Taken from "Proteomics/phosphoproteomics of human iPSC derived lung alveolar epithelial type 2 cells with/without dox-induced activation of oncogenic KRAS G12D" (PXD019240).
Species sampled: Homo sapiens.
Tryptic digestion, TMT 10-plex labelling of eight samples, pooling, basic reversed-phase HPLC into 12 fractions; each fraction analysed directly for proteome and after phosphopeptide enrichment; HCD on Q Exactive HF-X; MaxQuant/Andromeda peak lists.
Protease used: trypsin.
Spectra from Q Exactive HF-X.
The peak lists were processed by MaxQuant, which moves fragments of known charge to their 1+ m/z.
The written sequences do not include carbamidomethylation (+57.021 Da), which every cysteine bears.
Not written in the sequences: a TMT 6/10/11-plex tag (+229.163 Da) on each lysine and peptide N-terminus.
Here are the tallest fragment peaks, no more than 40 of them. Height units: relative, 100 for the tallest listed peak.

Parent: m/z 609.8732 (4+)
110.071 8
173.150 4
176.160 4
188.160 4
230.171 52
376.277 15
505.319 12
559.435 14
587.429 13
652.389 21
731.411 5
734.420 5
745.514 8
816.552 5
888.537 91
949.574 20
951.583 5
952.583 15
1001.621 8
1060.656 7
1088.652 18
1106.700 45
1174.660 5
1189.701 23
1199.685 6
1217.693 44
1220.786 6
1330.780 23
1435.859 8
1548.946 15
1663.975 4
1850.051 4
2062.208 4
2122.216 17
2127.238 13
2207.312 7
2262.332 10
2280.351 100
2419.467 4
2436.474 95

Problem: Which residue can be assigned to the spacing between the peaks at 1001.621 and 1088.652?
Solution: The separation is 87.031, consistent with serine (S) at residue mass 87.032.

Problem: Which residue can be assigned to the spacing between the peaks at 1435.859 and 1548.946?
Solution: Gap: 113.087 | Match: leucine or isoleucine (L/I) | Residue mass: 113.084

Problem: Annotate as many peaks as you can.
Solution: 376.28 (y1 +K); 505.32 (y2 +E); 652.39 (y3 +F); 1106.70 (y5 +PK); 1435.86 (y8 +SEL); 1548.95 (y9 +L); 1663.98 (y10 +D); 1850.05 (y11 +W); 587.43 (b1 +K); 888.54 (b3 +WD); 1001.62 (b4 +L); 1088.65 (b5 +S); 1217.69 (b6 +E); 1330.78 (b7 +L); 1199.69 (b6-H2O); 559.44 (a1); 745.51 (a2); 1060.66 (a5); 1189.70 (a6); 2436.47 (precursor); 230.17 (cleaved tag)

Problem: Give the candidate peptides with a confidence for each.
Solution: KWDLSELPKFEK, probability 99%